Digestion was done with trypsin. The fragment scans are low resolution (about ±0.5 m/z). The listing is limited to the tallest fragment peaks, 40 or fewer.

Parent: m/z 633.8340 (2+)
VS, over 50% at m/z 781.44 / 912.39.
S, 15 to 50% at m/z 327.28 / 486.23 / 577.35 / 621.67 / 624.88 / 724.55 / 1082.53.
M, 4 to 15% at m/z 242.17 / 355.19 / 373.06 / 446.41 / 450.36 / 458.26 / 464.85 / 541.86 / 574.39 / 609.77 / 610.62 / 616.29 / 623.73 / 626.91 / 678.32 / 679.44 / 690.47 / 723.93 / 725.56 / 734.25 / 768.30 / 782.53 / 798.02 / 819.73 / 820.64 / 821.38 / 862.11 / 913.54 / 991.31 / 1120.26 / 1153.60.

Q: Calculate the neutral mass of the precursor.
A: 1265.653 Da, the result of (m/z minus 1.00728) times 2.

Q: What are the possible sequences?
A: IAGLMGFMGLEK
Confidence in the match: confident
Competing matches: -

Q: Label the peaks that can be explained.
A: b3 242.17; a4 327.28; b4 355.19; y4 446.41; a5 458.26; b5 486.23; y10(2+) 541.86; y5 577.35; p-H2O(2+) 624.88; b7 690.47; y6 724.55; y6 isotope 725.56; y7 781.44; y7 isotope 782.53; b8 821.38; y8 912.39; y8 isotope 913.54; b10 991.31; y10 1082.53; y11 1153.60

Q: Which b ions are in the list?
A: b3, b4, b5, b7, b8 and b10.